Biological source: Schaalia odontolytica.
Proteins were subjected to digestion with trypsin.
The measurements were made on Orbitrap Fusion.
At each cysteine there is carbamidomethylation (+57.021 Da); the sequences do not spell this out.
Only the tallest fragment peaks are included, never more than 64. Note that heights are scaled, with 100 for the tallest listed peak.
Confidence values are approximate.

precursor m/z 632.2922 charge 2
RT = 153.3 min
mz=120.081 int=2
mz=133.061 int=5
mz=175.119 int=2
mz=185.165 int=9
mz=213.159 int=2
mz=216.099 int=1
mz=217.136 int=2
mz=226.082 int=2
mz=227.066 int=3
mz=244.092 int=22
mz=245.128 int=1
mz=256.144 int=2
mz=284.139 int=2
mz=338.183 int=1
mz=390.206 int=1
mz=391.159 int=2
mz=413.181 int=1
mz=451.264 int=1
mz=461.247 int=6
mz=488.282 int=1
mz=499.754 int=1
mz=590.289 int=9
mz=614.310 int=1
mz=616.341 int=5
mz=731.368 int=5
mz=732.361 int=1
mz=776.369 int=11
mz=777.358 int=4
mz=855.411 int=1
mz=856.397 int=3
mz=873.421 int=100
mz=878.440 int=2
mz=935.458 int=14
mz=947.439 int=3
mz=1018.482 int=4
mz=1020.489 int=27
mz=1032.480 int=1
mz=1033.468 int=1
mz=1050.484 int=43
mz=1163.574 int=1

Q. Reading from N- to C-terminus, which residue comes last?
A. Arginine, R.

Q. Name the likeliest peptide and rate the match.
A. DQFPWEATNR
Confidence: confident, 99%
Runners-up: n/a

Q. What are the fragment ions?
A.
ion	m/z
y1	175.119
y3	390.206
y4	461.247
y5	590.289
y6	776.369
y7	873.421
y8	1020.489
b2	244.092
b3	391.159
y7-H2O	855.411
y7-NH3	856.397
b2-H2O	226.082
b2-NH3	227.066
a2	216.099
int(FP-CO)	217.136
int(FP)	245.128
int(PW-CO)	256.144
int(PW)	284.139
int(PWE)	413.181
immonium F	120.081